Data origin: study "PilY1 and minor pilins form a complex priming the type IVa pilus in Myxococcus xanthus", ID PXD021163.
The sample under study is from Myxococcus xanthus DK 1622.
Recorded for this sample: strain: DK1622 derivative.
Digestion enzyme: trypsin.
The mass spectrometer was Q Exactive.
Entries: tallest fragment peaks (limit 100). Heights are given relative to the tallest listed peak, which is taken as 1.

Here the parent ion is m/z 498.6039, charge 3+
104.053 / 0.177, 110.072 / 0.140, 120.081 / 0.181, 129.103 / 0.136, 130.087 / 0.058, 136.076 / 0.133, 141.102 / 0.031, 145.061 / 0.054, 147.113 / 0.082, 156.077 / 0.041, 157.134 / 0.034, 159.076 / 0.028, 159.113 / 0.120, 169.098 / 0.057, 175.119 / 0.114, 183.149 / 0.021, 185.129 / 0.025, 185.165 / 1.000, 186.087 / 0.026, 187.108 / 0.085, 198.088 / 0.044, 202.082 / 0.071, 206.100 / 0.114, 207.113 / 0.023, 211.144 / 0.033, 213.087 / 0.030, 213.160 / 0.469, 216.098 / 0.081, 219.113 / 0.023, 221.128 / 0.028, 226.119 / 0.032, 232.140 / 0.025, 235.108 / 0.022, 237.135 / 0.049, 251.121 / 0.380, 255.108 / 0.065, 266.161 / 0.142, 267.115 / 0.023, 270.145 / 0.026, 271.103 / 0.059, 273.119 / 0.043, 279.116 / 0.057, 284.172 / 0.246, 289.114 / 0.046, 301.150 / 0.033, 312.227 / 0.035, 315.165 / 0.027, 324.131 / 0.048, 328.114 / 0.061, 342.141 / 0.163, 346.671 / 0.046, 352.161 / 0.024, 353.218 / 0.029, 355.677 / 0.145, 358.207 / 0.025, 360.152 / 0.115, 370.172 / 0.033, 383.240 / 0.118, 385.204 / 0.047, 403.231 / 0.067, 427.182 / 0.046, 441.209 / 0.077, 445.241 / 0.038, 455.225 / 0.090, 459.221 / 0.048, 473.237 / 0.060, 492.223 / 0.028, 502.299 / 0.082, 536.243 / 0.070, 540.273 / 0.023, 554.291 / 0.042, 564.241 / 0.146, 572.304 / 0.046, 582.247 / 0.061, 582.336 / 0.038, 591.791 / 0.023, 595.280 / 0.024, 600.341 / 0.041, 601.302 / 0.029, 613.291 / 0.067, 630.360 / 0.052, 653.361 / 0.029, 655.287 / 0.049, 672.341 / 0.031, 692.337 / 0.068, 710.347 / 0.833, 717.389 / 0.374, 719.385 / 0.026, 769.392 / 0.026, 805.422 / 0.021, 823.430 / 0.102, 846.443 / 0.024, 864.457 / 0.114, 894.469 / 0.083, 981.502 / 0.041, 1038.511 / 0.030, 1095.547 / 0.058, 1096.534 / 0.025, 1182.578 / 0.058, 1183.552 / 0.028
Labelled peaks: 110.07 is immonium H, 129.10 is y1-18, 130.09 is y1-17, 145.06 is SG internal, 147.11 is y1, 157.13 is AL-28 internal, 159.08 is SA internal, 159.11 is VS-28 internal, 169.10 is VS-18 internal, 183.15 is LP-28 internal, 185.13 is AL internal, 185.17 is a2, 187.11 is VS internal, 198.09 is GSA-18 internal, 202.08 is SGG internal, 211.14 is LP internal, 213.09 is PD internal, 213.16 is b2, 216.10 is GSA internal, 237.14 is VH internal, 266.16 is y2-18, 273.12 is GGSA internal, 284.17 is y2, 289.11 is SGGS internal, 301.15 is VSGG internal, 312.23 is b3, 328.11 is PDD internal, 346.67 is y6-18^2+, 352.16 is DVH internal, 355.68 is y6^2+, 383.24 is y3, 427.18 is PDDV internal, 564.24 is PDDVH internal, 591.79 is y12^2+, 595.28 is y5-18, 600.34 is b7, 613.29 is y5, 653.36 is b8-18, 692.34 is y6-18, 710.35 is y6, 805.42 is y7-18, 823.43 is y7, 894.47 is y8, 981.50 is y9, 1038.51 is y10, 1095.55 is y11, 1182.58 is y12
First choice: VIVSGGSALPDDVHK (prob. 99%)
Formula: C65H108N18O22; Error: +0.9 ppm; Intensity explained: 59%; Observed mass: 1492.790 Da; Residues whose order the peaks leave open: V1-I2